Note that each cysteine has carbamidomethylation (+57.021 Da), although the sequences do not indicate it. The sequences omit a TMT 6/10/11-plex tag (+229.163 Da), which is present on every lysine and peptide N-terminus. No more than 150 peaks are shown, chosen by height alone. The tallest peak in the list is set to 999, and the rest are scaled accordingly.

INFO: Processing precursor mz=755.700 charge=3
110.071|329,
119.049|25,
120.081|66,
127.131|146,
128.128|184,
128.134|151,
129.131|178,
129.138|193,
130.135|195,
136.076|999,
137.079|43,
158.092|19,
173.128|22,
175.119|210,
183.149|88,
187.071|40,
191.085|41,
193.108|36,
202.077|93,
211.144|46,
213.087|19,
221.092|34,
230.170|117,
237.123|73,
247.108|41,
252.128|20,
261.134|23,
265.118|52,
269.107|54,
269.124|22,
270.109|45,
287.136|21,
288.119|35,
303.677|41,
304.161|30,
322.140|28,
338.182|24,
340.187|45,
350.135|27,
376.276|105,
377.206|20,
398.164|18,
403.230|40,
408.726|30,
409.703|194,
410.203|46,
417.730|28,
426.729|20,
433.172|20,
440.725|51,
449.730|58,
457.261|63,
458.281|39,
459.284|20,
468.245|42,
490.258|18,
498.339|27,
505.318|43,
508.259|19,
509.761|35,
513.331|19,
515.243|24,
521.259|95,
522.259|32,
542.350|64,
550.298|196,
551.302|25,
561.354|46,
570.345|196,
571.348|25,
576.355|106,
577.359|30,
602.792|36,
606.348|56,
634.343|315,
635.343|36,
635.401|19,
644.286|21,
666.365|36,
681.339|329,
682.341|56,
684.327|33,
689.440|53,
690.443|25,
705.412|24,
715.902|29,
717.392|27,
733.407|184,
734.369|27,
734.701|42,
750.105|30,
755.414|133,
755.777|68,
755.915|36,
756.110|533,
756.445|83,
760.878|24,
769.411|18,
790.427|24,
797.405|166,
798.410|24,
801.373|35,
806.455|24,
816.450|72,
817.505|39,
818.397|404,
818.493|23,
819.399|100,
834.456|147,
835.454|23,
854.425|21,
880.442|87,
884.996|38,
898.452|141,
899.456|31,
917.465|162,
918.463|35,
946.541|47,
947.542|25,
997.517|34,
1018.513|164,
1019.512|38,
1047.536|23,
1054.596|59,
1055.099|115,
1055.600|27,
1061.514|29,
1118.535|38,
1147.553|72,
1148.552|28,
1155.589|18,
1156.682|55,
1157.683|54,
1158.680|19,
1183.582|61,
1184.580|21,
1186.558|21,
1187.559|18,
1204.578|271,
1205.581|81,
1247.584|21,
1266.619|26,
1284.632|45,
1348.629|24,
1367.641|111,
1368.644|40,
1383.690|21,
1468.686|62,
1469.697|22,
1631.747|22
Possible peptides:
* M[Oxidation]SGIYTYGETVHMFVER	99%
Formula: C98[13C]4H154N23[15N]O30S2 | Intensity explained: 72% | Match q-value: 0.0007 | Stretches of unproven order: S2-G3
Annotation: 175.12 is y1 | 304.16 is y2 | 403.23 is y3 | 550.30 is y4 | 681.34 is y5 | 818.40 is y6 | 409.70 is y6++ | 917.47 is y7 | 1018.51 is y8 | 509.76 is y8++ | 1147.55 is y9 | 1204.58 is y10 | 602.79 is y10++ | 1367.64 is y11 | 684.33 is y11++ | 1468.69 is y12 | 1631.75 is y13 | 377.21 is b1 | 521.26 is b3 | 634.34 is b4 | 797.41 is b5 | 898.45 is b6 | 1061.51 is b7 | 1118.54 is b8 | 1247.58 is b9 | 1348.63 is b10 | 158.09 is y1-NH3 | 287.14 is y2-NH3 | 801.37 is y6-NH3 | 1186.56 is y10-H2O | 457.26 is b3-CH4SO | 570.35 is b4-CH4SO | 733.41 is b5-CH4SO | 834.46 is b6-CH4SO | 880.44 is b6-H2O | 997.52 is b7-CH4SO | 1183.58 is b9-CH4SO | 1284.63 is b10-CH4SO | 1383.69 is b11-CH4SO | 606.35 is a4 | 769.41 is a5 | 734.37 is precursor-CH4SO+++ | 187.07 is internal GE | 221.09 is internal YG | 237.12 is internal YT-CO | 247.11 is internal YT-H2O | 265.12 is internal YT | 269.11 is internal HM | 270.11 is internal GET-H2O | 288.12 is internal GET | 322.14 is internal TYG | 338.18 is internal TVH | 350.14 is internal YGE | 515.24 is internal VHMF | 110.07 is H immonium | 120.08 is F immonium | 136.08 is Y immonium | 230.17 is tag ion | 127.13 is reporter ion | 128.13 is reporter ion | 128.13 is reporter ion | 129.13 is reporter ion | 129.14 is reporter ion | 130.14 is reporter ion | 137.08 is Y immonium isotope | 410.20 is y6++ isotope | 522.26 is b3 isotope | 551.30 is y4 isotope | 571.35 is b4-CH4SO isotope | 635.34 is b4 isotope | 682.34 is y5 isotope | 734.70 is precursor-CH4SO+++ isotope | 798.41 is b5 isotope | 819.40 is y6 isotope | 835.45 is b6-CH4SO isotope | 899.46 is b6 isotope | 918.46 is y7 isotope | 1019.51 is y8 isotope | 1148.55 is y9 isotope | 1184.58 is b9-CH4SO isotope | 1187.56 is y10-H2O isotope | 1205.58 is y10 isotope | 1368.64 is y11 isotope | 1469.70 is y12 isotope

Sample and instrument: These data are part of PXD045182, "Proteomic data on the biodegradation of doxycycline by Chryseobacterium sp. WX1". Species of origin: Chryseobacterium sp. P567. The sample: strain: WX1; material: cells; time: 24 h; medium: doxycycline degradation medium. Digestion: trypsin. Precursors were fragmented using HCD; instrument: Orbitrap Exploris 480.